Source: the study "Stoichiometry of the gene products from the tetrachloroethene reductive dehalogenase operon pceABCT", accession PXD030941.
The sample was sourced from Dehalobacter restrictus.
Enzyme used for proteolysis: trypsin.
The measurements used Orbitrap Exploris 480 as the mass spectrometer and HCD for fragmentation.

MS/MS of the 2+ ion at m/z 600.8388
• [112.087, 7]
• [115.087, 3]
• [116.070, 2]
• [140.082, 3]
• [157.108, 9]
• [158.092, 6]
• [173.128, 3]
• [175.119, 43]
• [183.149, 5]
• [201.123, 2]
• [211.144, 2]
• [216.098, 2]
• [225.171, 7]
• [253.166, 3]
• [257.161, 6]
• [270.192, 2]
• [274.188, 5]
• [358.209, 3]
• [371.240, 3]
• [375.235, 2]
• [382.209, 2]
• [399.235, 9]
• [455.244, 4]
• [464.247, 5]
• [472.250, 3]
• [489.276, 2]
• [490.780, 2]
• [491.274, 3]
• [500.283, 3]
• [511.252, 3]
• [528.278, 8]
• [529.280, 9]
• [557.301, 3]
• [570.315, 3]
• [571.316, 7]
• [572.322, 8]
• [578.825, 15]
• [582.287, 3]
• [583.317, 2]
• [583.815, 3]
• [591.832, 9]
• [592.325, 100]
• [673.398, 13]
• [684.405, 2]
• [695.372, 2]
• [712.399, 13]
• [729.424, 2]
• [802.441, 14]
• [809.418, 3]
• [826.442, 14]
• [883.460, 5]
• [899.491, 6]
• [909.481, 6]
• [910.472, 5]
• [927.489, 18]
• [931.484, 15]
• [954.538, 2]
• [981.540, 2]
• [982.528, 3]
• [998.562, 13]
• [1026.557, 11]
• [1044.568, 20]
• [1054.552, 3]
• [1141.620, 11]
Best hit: RLEEALNTVR
Confidence in the match: 99%
Mods: none
Precursor error: +0.7 ppm
Cleavages seen: 8 of 9
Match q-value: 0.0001
Organism: Dehalobacter restrictus
Labelled peaks: 112.087: R-NH3 immonium | 157.108: y1-H2O | 158.092: y1-NH3 | 173.128: internal TV-CO | 175.119: y1 | 201.123: internal TV | 216.098: internal NT | 253.166: b2-NH3 | 257.161: y2-NH3 | 270.192: b2 | 274.188: y2 | 358.209: y3-NH3 | 371.240: a3 | 375.235: y3 | 382.209: b3-NH3 | 399.235: b3 | 455.244: b8-H2O++ | 464.247: b8++ | 472.250: y4-NH3 | 489.276: y4 | 500.283: a4 | 511.252: b4-NH3 | 528.278: b4 | 582.287: b5-NH3 | 591.832: precursor-H2O++ | 592.325: precursor-NH3++ | 673.398: y6 | 684.405: a6 | 695.372: b6-NH3 | 712.399: b6 | 802.441: y7 | 809.418: b7-NH3 | 826.442: b7 | 899.491: a8 | 909.481: b8-H2O | 927.489: b8 | 931.484: y8 | 998.562: a9 | 1026.557: b9 | 1044.568: y9